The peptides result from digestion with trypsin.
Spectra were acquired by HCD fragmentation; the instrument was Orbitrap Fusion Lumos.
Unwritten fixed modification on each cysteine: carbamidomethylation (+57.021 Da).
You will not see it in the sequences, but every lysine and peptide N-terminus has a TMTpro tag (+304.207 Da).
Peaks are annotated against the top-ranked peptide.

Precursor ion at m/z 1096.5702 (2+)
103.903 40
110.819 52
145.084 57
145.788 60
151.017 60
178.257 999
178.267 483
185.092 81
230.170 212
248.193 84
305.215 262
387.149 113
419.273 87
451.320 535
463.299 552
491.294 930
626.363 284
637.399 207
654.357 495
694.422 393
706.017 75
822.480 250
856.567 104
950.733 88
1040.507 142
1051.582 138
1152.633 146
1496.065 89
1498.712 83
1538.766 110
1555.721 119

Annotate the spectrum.
185.092 int PS, 305.215 whole tag, 387.149 int PSSD, 451.320 y1+, 463.299 a1+, 491.294 b1+, 626.363 a2+, 637.399 y2+, 654.357 b2+, 694.422 y3+, 822.480 y4+, 1040.507 b6+, 1051.582 y6+, 1152.633 y7+, 1498.712 b10+, 1538.766 y11+, 1555.721 b11+

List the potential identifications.
1) WYPSSDTTQQGWK - 0.99

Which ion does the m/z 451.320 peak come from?
m/z 451.320 is due to y1+, that is, the last residue (K), charge 1+.

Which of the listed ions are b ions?
b1, b2, b6, b10 and b11.

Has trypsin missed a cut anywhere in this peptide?
None present.

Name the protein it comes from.
RNA-binding protein with multiple splicing 2 (Rbpms2, Q8VC52), residues 189 to 201.